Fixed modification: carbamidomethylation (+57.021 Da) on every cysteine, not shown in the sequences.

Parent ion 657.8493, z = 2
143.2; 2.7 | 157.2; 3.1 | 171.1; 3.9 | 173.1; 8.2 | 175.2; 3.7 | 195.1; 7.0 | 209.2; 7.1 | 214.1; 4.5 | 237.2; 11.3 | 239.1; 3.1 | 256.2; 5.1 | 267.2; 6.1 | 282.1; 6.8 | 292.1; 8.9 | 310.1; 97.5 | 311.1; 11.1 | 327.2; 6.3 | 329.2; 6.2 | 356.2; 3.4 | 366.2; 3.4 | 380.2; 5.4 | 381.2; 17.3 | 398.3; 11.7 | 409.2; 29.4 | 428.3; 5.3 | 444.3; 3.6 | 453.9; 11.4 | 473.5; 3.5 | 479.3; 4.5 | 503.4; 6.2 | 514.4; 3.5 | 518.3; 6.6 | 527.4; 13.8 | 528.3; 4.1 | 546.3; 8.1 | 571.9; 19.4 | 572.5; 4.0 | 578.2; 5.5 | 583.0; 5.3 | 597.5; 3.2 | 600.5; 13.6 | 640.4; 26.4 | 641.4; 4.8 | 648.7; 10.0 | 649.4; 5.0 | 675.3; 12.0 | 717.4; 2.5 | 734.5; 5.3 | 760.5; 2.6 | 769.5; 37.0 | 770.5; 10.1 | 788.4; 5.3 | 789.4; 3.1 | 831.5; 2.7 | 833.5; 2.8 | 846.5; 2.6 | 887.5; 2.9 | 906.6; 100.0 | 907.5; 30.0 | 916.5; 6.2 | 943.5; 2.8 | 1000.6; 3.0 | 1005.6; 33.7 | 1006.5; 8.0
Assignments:
- y3, 329.2
- y4, 428.3
- y5, 527.4
- y6, 640.4
- y7, 769.5
- y8, 906.6
- y8^2, 453.9
- y9, 1005.6
- y9^2, 503.4
- y11^2, 600.5
- b3, 310.1
- b4, 409.2
- b5, 546.3
- b6, 675.3
- b7, 788.4
- b8, 887.5
- b3-H2O, 292.1
- a3, 282.1
- a4, 381.2
- a5, 518.3
- y2 or b2, 173.1
- y10^2 or b10^2, 571.9
- precursor-H2O^2, 648.7
- y6 13C, 641.4
- y7 13C, 770.5
- b7 13C, 789.4
- y8 13C, 907.5
- y9 13C, 1006.5
Rank 1: DGHVHEIVVRPG (0.99)
Mods: none | Calculated mass: 1313.6840 Da | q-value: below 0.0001 | Source protein: Short-chain dehydrogenase/reductase SDR (MSMEI_6728, I7GGS2)

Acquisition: Organism(s): Mycolicibacterium smegmatis. Sample details: material: whole cells; medium: Middlebrook 7H9; time: mid-exponential phase (OD600 0.8); genotype: wild type. Proteolysis was carried out with trypsin. The experiment used Orbitrap Fusion as its mass spectrometer. Expect fragment mass errors of up to 0.5 m/z.